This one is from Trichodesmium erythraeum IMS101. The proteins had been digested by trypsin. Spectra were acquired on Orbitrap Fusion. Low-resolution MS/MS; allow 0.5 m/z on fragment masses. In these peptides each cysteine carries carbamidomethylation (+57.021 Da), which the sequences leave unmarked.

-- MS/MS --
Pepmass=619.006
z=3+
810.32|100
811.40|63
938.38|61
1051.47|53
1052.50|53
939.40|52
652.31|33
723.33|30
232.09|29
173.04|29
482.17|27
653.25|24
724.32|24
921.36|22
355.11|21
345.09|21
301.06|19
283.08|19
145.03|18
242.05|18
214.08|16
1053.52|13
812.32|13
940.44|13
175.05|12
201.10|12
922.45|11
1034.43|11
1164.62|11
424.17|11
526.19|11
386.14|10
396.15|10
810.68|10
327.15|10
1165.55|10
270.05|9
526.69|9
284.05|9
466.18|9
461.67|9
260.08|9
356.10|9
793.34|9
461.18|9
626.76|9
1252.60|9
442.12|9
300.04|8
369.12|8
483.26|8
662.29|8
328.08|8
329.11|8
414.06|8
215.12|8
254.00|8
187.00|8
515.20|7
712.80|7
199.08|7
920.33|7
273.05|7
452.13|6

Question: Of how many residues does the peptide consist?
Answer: 19 amino acid residues.

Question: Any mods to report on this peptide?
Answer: No, there is none to report.

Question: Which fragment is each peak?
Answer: {"y1 +R": 175.05, "y2 +G": 232.09, "y3 +I": 345.09, "y3 2+": 173.04, "y4 +H": 482.17, "y6 +GL": 652.31, "y7 +A": 723.33, "y8 +S": 810.32, "y9 +Q": 938.38, "y10 +L": 1051.47, "y10 2+": 526.19, "y11 +I": 1164.62, "y12 2+ +S": 626.76, "y13 2+ +A": 662.29, "y14 2+ +T": 712.80, "b2 +SG": 145.03, "y8-NH3": 793.34, "y9-H2O": 920.33, "y9-NH3": 921.36, "b4-H2O": 301.06, "b5-H2O": 414.06, "b6-H2O": 515.20, "y2-H2O or b3-H2O": 214.08, "y4 M+1": 483.26, "y9-NH3 M+1": 922.45, "y11 M+1": 1165.55}

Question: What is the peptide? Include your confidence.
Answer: SGSSLTASILQSAGLHIGR
Assignment confidence: 99%

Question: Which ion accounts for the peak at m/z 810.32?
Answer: The peak at m/z 810.32 comes from y8, that is, the last 8 residues (SAGLHIGR), charge 1+.

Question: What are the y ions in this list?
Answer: y1, y2, y3, y4, y6, y7, y8, y9, y10, y11, y12, y13 and y14.